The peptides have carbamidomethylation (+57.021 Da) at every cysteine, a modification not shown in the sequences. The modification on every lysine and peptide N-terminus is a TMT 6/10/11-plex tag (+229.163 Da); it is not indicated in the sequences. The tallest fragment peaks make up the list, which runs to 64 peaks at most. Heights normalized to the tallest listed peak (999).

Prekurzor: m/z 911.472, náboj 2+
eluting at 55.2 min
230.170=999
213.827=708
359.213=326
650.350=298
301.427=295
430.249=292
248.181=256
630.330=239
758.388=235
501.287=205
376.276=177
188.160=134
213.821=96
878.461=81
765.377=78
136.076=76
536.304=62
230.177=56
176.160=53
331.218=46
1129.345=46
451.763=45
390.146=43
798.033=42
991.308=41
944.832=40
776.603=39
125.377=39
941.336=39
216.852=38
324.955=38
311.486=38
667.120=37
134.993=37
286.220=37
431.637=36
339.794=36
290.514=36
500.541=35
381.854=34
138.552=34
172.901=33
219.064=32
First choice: EAAEQWLDNCK (confidence 0.90)
Modifications: only the fixed ones
Elemental formula: C73[13C]8H126N18[15N]2O25S
Monoisotopic mass: 1820.9133 Da
Intensity explained: 54%
Bond coverage: 10 of 10
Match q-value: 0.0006
Species: Mus musculus
Neutral mass: 1820.929 Da
Residues whose order the peaks leave open: none
Labelled peaks:
230.170=999 [cleaved tag]
213.827=708 [unassigned]
359.213=326 [b1]
650.350=298 [y3]
301.427=295 [unassigned]
430.249=292 [b2]
248.181=256 [unassigned]
630.330=239 [b4]
758.388=235 [b5]
501.287=205 [b3]
376.276=177 [y1]
188.160=134 [unassigned]
213.821=96 [unassigned]
878.461=81 [y5]
765.377=78 [y4]
136.076=76 [unassigned]
536.304=62 [y2]
230.177=56 [unassigned]
176.160=53 [unassigned]
331.218=46 [a1]
1129.345=46 [unassigned]
451.763=45 [unassigned]
390.146=43 [unassigned]
798.033=42 [unassigned]
991.308=41 [unassigned]
944.832=40 [unassigned]
776.603=39 [unassigned]
125.377=39 [unassigned]
941.336=39 [unassigned]
216.852=38 [unassigned]
324.955=38 [unassigned]
311.486=38 [unassigned]
667.120=37 [unassigned]
134.993=37 [unassigned]
286.220=37 [unassigned]
431.637=36 [unassigned]
339.794=36 [unassigned]
290.514=36 [unassigned]
500.541=35 [unassigned]
381.854=34 [unassigned]
138.552=34 [unassigned]
172.901=33 [unassigned]
219.064=32 [unassigned]

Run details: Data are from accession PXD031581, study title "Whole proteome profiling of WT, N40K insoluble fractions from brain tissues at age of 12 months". The sample was taken from Mus musculus. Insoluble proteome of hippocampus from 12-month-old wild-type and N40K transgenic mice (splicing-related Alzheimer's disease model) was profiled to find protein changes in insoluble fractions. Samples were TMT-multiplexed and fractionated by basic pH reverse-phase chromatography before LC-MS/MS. Experimental condition: run type: fraction series; material: hippocampus; time: 12 months of age; extract: RIPA-insoluble fraction (8 M urea, 2% SDS); tmt mix: wild type and N40K transgenic; fraction: 34. The enzyme used for digestion was trypsin. MS2 spectra: HCD, acquired on Q Exactive HF.